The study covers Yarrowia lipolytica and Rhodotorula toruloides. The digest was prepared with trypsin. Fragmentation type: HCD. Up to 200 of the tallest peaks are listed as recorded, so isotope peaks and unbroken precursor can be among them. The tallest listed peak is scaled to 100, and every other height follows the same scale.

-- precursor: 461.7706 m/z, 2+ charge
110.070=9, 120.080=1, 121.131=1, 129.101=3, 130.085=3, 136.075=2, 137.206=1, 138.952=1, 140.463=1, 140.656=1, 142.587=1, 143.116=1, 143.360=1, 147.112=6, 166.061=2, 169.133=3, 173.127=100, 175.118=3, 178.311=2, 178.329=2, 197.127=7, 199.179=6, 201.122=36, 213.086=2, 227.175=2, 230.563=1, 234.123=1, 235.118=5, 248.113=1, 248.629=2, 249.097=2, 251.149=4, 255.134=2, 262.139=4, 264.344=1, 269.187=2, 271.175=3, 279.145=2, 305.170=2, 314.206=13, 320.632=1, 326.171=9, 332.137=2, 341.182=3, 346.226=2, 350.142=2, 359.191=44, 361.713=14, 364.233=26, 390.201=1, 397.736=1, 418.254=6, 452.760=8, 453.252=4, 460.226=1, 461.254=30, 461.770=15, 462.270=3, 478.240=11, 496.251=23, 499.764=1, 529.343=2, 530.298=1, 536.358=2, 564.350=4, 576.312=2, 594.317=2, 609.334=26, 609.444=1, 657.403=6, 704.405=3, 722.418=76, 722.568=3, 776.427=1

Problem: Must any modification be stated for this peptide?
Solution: Nope.

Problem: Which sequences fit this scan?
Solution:
1) SLLIHPDK | 0.99

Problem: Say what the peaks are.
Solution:
173.127 → a2
722.418 → y6
359.191 → y3
201.122 → b2
364.233 → int LIH
609.334 → y5
496.251 → y4
461.770 → prec++
361.713 → y6++
314.206 → b3
478.240 → y4-H2O
110.070 → imm(H)
452.760 → prec-H2O++
147.112 → y1
418.254 → y7++
199.179 → int LL-CO
235.118 → int HP
251.149 → int IH
564.350 → b5
453.252 → prec-NH3++
262.139 → y2
704.405 → y6-H2O
129.101 → y1-H2O
341.182 → y3-H2O
462.270 → prec++ iso1
130.085 → y1-NH3
305.170 → y5++
213.086 → int PD
350.142 → int HPD
227.175 → int LL
248.629 → y4++
776.427 → b7

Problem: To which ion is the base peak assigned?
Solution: m/z 173.127 is identified as a2, representing the first 2 residues (SL), charge 1+, minus CO.

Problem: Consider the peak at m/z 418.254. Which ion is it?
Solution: The peak at m/z 418.254 belongs to y7++, i.e. the last 7 residues (LLIHPDK), charge 2+.

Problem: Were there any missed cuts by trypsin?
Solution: The peptide contains none.

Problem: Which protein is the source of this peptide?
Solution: J domain-containing protein (YALI1_D27068g, A0A1D8NFK3, Yarrowia lipolytica), residues 56 to 63 (not unique: other genes encoding it, 4).